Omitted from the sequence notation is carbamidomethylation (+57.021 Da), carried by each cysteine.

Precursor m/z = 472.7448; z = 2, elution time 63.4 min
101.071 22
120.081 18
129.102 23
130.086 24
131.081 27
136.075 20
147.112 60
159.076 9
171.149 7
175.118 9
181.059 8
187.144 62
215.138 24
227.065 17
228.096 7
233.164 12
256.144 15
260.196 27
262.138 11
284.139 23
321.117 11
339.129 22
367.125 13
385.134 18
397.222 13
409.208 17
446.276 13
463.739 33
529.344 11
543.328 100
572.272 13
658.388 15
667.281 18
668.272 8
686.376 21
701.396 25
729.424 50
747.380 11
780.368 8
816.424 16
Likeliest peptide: QDGTPWLK
Certainty: 99%
Elemental formula: C43H65N11O13; Calculated mass: 943.4763 Da; Precursor mass error: -1.4 ppm; Matched intensity: 58%; Bonds covered: 6 of 7
Peak identities:
- a1, 101.07
- y1-H2O, 129.10
- y1-NH3, 130.09
- int. GT-CO, 131.08
- y1, 147.11
- int. GT, 159.08
- b2-NH3, 227.07
- int. PW-CO, 256.14
- y2, 260.20
- int. PW, 284.14
- b4-NH3, 385.13
- int. PWL, 397.22
- y3, 446.28
- precursor-H2O 2+, 463.74
- y4, 543.33
- b6-H2O, 667.28
- b6-NH3, 668.27
- y6, 701.40
- b7-H2O, 780.37
- y7, 816.42

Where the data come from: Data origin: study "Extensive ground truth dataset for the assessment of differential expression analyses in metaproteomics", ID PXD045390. Enzyme: trypsin. Note that the data were acquired on Orbitrap Exploris 480 with HCD fragmentation.